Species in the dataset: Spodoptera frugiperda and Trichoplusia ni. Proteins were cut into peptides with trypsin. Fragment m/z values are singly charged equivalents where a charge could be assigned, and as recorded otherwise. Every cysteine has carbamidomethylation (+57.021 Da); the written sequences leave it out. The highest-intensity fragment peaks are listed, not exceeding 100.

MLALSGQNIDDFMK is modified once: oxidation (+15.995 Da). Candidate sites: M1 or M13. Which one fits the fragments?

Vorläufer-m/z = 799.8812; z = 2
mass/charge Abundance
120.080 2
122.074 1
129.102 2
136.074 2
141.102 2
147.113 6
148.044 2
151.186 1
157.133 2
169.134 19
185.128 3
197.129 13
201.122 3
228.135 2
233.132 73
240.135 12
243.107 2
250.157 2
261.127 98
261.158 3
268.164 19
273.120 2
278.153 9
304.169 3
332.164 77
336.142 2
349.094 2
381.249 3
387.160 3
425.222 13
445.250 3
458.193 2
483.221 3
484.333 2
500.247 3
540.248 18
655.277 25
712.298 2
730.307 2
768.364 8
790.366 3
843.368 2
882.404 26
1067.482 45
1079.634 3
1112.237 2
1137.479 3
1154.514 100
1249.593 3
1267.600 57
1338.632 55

The evidence from b2 at 261.127, b3 at 332.164 and y10 at 1154.514 fits M1 and not M13. The answer is M1, corresponding to M[Oxidation]LALSGQNIDDFMK.

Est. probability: 0.99
Fragment ions: imm(F) at 120.080, y1-H2O at 129.102, y1 at 147.113, int(LA-CO) at 157.133, int(LA) at 185.128, b2-CH4SO at 197.129, int(LS) at 201.122, int(NI) at 228.135, a2 at 233.132, int(QN) at 243.107, b2 at 261.127, b3-CH4SO at 268.164, int(SGQ) at 273.120, y2 at 278.153, a3 at 304.169, b3 at 332.164, b4-CH4SO at 381.249, int(SGQN) at 387.160, y3 at 425.222, b4 at 445.250, y4 at 540.248, y5 at 655.277, y6 at 768.364, y7 at 882.404, y9 at 1067.482, y10-NH3 at 1137.479, y10 at 1154.514, y11-H2O at 1249.593, y11 at 1267.600, y12 at 1338.632